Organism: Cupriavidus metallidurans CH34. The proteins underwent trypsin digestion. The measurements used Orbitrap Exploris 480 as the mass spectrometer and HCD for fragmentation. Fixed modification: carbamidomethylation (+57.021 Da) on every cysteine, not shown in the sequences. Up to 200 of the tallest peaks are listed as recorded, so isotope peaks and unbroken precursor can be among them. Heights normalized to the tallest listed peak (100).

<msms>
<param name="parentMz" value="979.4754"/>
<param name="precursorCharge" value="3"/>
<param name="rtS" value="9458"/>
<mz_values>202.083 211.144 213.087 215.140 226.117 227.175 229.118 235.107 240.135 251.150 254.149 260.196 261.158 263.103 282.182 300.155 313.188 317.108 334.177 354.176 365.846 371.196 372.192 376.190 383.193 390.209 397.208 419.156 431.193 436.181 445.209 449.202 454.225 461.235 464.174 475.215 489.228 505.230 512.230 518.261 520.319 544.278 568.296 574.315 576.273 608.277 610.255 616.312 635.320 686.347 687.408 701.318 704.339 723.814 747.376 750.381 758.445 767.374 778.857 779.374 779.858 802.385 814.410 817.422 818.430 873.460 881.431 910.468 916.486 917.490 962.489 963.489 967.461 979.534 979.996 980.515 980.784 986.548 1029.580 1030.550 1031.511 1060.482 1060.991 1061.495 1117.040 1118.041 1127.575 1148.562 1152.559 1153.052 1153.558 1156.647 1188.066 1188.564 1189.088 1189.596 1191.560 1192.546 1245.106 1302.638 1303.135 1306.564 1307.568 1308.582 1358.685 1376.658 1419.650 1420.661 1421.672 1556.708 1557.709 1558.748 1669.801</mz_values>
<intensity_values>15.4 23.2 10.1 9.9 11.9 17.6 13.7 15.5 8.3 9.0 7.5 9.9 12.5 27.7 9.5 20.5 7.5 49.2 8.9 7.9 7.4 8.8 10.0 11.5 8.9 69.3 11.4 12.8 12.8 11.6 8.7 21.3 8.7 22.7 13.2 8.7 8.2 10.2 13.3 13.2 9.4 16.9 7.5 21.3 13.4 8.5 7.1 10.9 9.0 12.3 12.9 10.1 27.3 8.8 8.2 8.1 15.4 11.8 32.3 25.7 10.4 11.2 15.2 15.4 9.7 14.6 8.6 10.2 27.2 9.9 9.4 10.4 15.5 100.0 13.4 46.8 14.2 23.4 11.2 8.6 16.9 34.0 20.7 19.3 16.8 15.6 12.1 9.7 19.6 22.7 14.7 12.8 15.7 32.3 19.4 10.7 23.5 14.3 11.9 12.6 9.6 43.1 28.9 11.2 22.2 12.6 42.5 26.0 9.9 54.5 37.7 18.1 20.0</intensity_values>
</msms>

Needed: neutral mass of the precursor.
Neutral mass = 3 × (m/z − 1.00728) = 2935.404 Da.

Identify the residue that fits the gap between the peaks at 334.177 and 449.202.
The gap equals 115.025 and corresponds to aspartate (D), which has a residue mass of 115.027.

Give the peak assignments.
390.209: y4 | 505.230: y5 +D | 576.273: y6 +A | 704.339: y7 +Q | 817.422: y8 +L | 916.486: y9 +V | 1031.511: y10 +D | 1191.560: y11 +C | 1306.564: y12 +D | 1419.650: y13 +L | 1556.708: y14 +H | 778.857: y14^2 | 1669.801: y15 +I | 967.461: y17^2 +YT | 1060.482: y19^2 +GE | 1152.559: y21^2 +AL | 1188.066: y22^2 +A | 334.177: b3 +SVF | 449.202: b4 +D | 1117.040: b20^2 | 1302.638: b24^2 | 372.192: y4-H2O | 701.318: y13-H2O^2 | 431.193: b4-H2O | 544.278: b5-H2O | 686.347: b7-H2O | 1148.562: b11-H2O | 750.381: b14-H2O^2 | 215.140: TI internal | 229.118: DL internal | 235.107: FD-CO internal | 251.150: IH internal | 263.103: FD internal | 300.155: DLA internal | 313.188: LQA internal | 818.430: y8 13C | 917.490: y9 13C | 1060.991: y19^2 13C | 1061.495: y19^2 13C2 | 1153.052: y21^2 13C | 1153.558: y21^2 13C2 | 1188.564: y22^2 13C | 1303.135: b24^2 13C | 1307.568: y12 13C | 1308.582: y12 13C2 | 1420.661: y13 13C | 1421.672: y13 13C2 | 1557.709: y14 13C

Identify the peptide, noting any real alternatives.
* SVFDLAALGEYTIHLDCDVLQADGGTR | confident, 99%

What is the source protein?
Ribonuclease PH (rph, Q1LQ38), residues 100 to 126.

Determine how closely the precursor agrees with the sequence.
Referenced to the computed m/z of 979.4747, the error is +0.7 ppm.